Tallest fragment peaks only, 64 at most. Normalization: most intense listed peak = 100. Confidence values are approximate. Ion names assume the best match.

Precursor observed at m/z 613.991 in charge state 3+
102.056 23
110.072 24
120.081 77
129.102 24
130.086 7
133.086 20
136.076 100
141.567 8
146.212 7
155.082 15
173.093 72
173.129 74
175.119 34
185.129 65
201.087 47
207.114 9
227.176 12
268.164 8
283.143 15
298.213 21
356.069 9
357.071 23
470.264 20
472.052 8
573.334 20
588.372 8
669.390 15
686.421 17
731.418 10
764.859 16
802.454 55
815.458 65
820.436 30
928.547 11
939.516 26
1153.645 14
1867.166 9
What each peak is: immonium E at 102.06 | immonium H at 110.07 | a2 at 173.09 | y1 at 175.12 | b2 at 201.09 | y8²⁺ at 470.26 | y12²⁺ at 669.39 | y6 at 731.42 | y7 at 802.45 | y15²⁺ at 820.44 | y8 at 939.52 | y10 at 1153.65
Likeliest peptide: AEGNMLATLHALQALMR [90%]
Modifications: none
Formula: C78H134N24O23S2
Matched intensity: 37%
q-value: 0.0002
Taxon: Trypanosoma brucei

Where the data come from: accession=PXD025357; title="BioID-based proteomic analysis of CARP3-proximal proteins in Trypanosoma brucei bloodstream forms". The sample analysed here came from Trypanosoma brucei. Sample conditions: material: cells; time: bloodstream form. The sample was digested using trypsin. Note that the instrument was Q Exactive. Note that fragments of known charge are reported as if singly charged.